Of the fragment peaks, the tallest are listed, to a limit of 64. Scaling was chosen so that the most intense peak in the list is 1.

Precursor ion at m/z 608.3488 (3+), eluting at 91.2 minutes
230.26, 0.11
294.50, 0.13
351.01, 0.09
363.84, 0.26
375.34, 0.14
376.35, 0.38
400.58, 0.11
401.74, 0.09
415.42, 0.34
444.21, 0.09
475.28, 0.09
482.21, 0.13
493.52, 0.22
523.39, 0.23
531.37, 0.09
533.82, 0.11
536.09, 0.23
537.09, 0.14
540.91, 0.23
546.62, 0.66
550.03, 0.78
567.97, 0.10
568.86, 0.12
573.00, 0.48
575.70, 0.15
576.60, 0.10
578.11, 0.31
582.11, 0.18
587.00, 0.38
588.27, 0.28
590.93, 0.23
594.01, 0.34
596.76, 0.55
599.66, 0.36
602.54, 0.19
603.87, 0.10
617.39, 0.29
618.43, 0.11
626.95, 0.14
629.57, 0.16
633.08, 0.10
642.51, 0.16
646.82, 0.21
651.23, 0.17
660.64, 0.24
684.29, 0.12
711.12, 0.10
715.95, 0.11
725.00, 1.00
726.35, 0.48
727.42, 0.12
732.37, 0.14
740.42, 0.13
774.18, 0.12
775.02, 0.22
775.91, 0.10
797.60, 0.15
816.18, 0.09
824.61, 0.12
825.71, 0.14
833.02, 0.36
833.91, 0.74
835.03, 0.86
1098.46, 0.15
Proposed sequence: [+229.1629]-K[+229.1629]IEFDDLEVTR, very high, 99%
Modifications: a TMT 6/10/11-plex tag on the N-terminus and a TMT 6/10/11-plex tag on K1
Molecular formula: C76[13C]8H137N17[15N]2O25
Matched intensity: 23%
Bonds covered: 6 of 10
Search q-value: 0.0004
Protein: Cytoplasmic dynein 2 heavy chain 1 (DYNC2H1, Q8NCM8)
Species: Homo sapiens
Precursor neutral mass: 1822.025 Da
Order not fixed by the main ion series: E3-D5, V9-R11
Explained peaks:
  725.00 b8++
  546.62 b5++
  415.42 b3++ or y7-H2O++
  617.39 y5
  660.64 b7++
  602.54 prec-H2O+++
  732.37 y6
  375.34 y3
  294.50 b1++
  618.43 y5 isotope
  603.87 b6++
  816.18 b10-H2O++
  351.01 b2++

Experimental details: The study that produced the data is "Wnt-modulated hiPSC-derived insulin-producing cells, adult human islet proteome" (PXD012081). This one is from Homo sapiens. Sample details: run type: fraction series; material: hiPSC-derived pancreatic endocrine cells and adult pancreatic islets (mixed in TMT pool); extract: basic pH reversed-phase peptide fraction. Proteolysis was carried out with trypsin. Instrument: Orbitrap Fusion; fragmentation: CID. MS2 resolution: low (0.5 m/z tolerance).